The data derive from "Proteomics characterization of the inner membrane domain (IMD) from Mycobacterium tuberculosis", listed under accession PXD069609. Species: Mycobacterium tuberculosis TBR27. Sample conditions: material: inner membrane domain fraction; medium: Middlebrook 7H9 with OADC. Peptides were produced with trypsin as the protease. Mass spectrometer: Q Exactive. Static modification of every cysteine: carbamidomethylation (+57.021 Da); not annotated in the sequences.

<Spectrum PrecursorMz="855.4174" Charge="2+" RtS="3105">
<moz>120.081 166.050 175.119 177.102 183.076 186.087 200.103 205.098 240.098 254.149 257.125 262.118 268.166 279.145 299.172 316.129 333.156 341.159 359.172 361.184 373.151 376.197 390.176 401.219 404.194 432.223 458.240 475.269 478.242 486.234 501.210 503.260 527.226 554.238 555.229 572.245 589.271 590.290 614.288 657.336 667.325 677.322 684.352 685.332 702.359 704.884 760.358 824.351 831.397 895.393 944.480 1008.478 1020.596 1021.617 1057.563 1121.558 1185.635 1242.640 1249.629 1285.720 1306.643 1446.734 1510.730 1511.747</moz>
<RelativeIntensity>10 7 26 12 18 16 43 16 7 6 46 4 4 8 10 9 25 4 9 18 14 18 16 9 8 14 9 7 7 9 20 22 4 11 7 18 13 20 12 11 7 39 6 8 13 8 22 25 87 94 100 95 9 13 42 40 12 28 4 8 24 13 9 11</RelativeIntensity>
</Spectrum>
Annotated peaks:
120.081	imm F
175.119	y1
177.102	int GF-28
183.076	b2-17
186.087	int QG
200.103	b2
205.098	int GF
240.098	b3-17
257.125	b3
262.118	int GFG
299.172	int GQI
333.156	int QGF
361.184	y3
376.197	a4
390.176	int QGFG
404.194	b4
432.223	y4
486.234	y5-17
503.260	y5
572.245	b6-17
589.271	b6
590.290	y6
677.322	y7
684.352	b7-18
685.332	b7-17
702.359	b7
760.358	y8-64
824.351	y8
831.397	y9-64
895.393	y9
944.480	y10-64
1008.478	y10
1057.563	y11-64
1121.558	y11
1185.635	y12-64
1242.640	y13-64
1249.629	y12
1306.643	y13
1446.734	y15-64
1510.730	y15
1511.747	y15+i
Candidate: AQGFGQIIAM[+15.9949]SSAAGER - 99%
Mass error: -0.0 ppm | Intensity explained: 84% | Bond coverage: 14 of 16 | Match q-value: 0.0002 | Organism: Mycobacterium tuberculosis | Measured neutral mass: 1708.820 Da